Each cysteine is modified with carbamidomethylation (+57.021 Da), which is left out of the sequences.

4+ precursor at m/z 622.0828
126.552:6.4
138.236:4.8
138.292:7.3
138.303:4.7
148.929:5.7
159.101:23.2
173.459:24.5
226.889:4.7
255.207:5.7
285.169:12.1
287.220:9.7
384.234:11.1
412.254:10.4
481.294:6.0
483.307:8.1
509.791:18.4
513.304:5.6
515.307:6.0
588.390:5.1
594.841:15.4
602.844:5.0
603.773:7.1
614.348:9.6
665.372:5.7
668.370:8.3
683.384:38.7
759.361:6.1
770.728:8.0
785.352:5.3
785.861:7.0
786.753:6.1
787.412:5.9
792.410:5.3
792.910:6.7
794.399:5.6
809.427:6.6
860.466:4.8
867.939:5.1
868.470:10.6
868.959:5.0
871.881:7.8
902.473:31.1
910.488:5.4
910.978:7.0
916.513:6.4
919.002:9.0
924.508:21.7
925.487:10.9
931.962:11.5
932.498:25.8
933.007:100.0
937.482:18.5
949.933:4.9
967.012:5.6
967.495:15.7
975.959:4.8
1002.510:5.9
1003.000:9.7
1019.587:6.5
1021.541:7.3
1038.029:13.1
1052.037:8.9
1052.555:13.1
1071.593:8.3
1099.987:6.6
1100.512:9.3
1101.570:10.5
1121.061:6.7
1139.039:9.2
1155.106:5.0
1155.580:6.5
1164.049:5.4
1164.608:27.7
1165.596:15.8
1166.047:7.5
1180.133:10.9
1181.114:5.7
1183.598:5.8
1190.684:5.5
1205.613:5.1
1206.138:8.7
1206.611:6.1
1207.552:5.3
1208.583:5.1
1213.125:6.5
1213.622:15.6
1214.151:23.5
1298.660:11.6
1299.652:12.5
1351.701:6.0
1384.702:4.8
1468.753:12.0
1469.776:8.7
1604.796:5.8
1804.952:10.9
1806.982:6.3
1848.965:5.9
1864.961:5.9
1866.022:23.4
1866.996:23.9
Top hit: (pyro)-QRVVAEDPQQFAVAVPHTTRPR - 99%
Molecular formula: C109H173N35O32; Calculated mass: 2484.2986 Da; Precursor mass error: +1.4 ppm; Matched intensity: 31%; Cleavages seen: 14 of 21; Taxon: Mus musculus; Observed mass: 2484.302 Da
Fragment matches:
ion	m/z
z1 +R	159.101
z3 +RP	412.254
z4 +T	513.304
z5 +T	614.348
z9^2	509.791
z11^2 +AV	594.841
z12^2 +F	668.370
z16^2	902.473
z17^2 +E	967.012
z18^2 +A	1002.510
z19^2 +V	1052.037
z20^2 +V	1101.570
z21^3 +R	786.753
c2 +(pyro)-QR	285.169
c3 +V	384.234
c4 +V	483.307
c6 +AE	683.384
c11	1298.660
c13 +AV	1468.753
c16^2 +AVP	868.470
c19^2 +HTT	1038.029
c21^2 +RP	1164.608
z16+H	1804.952
c11 isotope	1299.652

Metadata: Sample species: Mus musculus. Peptides were produced with trypsin as the protease. Acquired on LTQ Orbitrap Elite with ETD.